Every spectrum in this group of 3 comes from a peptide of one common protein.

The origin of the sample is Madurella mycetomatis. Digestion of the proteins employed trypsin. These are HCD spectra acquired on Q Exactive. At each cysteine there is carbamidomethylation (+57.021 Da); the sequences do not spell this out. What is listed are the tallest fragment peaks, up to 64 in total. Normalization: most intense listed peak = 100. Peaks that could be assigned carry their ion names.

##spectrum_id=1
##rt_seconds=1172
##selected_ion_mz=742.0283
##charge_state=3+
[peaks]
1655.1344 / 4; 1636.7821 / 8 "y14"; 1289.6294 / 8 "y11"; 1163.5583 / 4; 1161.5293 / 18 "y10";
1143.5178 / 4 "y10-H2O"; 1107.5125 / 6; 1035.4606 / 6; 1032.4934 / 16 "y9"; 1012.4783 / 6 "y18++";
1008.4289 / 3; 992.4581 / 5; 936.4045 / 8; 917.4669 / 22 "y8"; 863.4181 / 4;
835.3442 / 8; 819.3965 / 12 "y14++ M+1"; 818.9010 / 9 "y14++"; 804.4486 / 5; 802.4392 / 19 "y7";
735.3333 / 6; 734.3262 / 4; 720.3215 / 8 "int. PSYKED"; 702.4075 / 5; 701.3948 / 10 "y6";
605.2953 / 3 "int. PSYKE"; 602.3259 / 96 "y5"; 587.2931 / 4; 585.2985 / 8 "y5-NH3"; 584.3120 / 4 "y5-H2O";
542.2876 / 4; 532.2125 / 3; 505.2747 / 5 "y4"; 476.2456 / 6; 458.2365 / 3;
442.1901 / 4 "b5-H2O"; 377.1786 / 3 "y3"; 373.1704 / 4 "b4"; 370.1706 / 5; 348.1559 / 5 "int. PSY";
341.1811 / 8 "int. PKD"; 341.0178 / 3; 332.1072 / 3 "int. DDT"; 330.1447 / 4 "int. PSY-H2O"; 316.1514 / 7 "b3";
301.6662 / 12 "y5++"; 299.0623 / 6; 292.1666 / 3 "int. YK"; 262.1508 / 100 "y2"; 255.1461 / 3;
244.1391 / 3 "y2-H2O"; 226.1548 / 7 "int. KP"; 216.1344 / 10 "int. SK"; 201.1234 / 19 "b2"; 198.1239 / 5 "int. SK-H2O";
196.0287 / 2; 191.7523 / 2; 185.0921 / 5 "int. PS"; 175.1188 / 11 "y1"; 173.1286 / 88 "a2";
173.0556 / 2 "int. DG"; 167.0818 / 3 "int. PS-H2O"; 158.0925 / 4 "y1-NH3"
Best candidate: SLDGSKPSYKEDDTVPKDSR
Estimated probability: 0.99

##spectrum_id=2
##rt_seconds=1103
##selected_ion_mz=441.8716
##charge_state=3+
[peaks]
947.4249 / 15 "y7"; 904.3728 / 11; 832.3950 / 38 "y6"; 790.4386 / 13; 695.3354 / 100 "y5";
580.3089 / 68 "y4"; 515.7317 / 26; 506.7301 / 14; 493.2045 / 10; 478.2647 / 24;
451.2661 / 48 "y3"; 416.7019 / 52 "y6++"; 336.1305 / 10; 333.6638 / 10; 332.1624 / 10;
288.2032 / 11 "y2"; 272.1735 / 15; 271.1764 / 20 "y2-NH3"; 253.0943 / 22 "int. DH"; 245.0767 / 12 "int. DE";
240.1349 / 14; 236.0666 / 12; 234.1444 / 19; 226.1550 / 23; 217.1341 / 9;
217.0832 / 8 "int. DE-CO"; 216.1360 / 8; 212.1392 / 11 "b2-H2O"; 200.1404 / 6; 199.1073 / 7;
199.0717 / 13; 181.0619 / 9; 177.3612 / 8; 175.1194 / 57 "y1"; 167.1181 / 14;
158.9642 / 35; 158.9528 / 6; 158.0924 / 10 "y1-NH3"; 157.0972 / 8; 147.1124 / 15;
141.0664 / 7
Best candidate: TKM[Oxidation]DHDEYLR
Estimated probability: 0.99

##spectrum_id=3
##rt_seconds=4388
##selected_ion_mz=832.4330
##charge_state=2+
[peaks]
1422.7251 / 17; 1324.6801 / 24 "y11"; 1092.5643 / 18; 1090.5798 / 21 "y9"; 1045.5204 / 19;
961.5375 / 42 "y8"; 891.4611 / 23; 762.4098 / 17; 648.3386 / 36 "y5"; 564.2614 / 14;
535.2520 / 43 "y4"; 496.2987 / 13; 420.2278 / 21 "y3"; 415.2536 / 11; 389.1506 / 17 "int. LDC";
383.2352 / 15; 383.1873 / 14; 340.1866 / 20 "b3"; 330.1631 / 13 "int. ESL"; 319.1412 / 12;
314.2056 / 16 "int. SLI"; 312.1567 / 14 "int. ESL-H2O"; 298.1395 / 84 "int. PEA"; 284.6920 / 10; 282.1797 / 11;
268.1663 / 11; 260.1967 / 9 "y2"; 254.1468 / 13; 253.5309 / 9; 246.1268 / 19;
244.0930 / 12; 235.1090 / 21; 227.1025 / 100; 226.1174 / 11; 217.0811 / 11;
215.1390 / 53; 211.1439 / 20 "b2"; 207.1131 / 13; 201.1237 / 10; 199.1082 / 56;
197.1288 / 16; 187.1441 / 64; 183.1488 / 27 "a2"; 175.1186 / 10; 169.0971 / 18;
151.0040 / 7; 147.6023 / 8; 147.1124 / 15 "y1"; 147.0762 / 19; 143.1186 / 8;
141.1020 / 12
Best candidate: IPEAYESLILDCIK
Estimated probability: 0.99

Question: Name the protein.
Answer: Glucose-6-phosphate 1-dehydrogenase (MMYC01_200563, A0A175WGN5).

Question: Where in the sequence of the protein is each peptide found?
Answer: TKMDHDEYLR (57-66), SLDGSKPSYKEDDTVPKDSR (297-316), IPEAYESLILDCIK (415-428).

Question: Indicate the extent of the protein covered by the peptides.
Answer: 44 of its 506 residues (9%).